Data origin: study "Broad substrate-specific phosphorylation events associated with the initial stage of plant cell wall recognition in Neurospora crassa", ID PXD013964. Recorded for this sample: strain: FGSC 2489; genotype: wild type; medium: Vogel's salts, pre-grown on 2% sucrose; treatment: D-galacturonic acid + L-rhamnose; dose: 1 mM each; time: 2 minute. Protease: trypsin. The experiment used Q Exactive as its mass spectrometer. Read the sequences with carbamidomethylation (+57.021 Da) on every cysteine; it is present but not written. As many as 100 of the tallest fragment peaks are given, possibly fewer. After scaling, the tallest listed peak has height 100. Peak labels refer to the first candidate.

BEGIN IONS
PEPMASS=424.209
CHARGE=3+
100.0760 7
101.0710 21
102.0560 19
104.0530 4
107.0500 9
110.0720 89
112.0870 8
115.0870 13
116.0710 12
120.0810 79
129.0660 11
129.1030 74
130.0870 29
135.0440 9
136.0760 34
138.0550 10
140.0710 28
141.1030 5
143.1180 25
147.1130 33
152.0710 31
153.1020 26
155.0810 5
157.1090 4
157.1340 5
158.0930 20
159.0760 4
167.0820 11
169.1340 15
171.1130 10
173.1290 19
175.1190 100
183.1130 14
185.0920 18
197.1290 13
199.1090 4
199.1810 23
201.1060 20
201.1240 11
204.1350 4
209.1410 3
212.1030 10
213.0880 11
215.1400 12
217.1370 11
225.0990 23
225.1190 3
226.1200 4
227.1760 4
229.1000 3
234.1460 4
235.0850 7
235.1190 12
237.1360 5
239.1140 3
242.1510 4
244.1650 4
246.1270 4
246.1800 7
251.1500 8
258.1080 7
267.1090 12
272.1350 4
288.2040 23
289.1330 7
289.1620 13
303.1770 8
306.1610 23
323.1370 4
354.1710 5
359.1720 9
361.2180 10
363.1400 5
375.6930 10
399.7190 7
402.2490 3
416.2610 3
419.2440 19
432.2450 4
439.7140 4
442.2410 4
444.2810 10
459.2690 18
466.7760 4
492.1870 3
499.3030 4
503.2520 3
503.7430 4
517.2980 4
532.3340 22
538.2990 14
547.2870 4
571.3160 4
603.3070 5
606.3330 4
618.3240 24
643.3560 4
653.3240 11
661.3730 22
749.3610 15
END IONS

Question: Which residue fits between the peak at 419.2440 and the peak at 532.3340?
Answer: The difference is 113.0900, which corresponds to leucine or isoleucine (L/I), residue mass 113.0841.

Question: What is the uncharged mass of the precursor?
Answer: The calculation (m/z − 1.00728) × 3 returns 1269.605 Da.

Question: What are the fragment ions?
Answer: y1 +R at 175.1190, y2 +M at 306.1610, y3 +L at 419.2440, y4 +L at 532.3340, y5 +E at 661.3730, y6++ +H at 399.7190, y1-H2O at 157.1090, y1-NH3 at 158.0930, y2-NH3 at 289.1330, y5-H2O at 643.3560, b2-H2O at 213.0880, a1 at 102.0560, imm Q at 101.0710, imm M at 104.0530, imm H at 110.0720, imm R-NH3 at 112.0870

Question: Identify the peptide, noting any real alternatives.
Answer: ETQNHELLMR (very strong)

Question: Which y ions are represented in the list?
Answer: y1, y2, y3, y4, y5 and y6.